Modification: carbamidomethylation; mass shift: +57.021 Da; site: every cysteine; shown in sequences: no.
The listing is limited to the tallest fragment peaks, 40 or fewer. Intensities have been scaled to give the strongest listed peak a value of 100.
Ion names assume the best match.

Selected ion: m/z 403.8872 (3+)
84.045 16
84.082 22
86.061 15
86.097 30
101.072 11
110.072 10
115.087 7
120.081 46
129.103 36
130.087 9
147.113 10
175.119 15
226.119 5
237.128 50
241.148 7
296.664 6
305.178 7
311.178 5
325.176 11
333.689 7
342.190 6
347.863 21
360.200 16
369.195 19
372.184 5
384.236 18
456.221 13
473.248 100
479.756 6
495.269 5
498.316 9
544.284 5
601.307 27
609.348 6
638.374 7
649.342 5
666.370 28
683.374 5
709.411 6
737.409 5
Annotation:
ion	m/z
y4	473.25
y4²⁺	237.13
imm. L/I	86.10
b7	666.37
y6	601.31
b4	384.24
imm. Q-NH3	84.05
y3	360.20
y1	175.12
y4-NH3	456.22
b7-NH3²⁺	325.18
imm. Q	101.07
a7	638.37
b6²⁺	305.18
b7²⁺	333.69
b5²⁺	241.15
a8	709.41
b6-NH3²⁺	296.66
y3-H2O	342.19
b6	609.35
b7-NH3	649.34
y5	544.28
int. PQ	226.12
b8	737.41
Top candidate: GRLGPQGAP[+15.9949]GQR (0.75) / anything else (0.25)
Precursor neutral mass: 1208.640 Da

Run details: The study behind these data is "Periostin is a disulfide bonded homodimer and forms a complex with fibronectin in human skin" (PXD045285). Source organism: Homo sapiens. Recorded for this sample: material: skin; fraction: lower gel band. Protease used: trypsin. Mass spectrometer Orbitrap Eclipse, fragmentation HCD.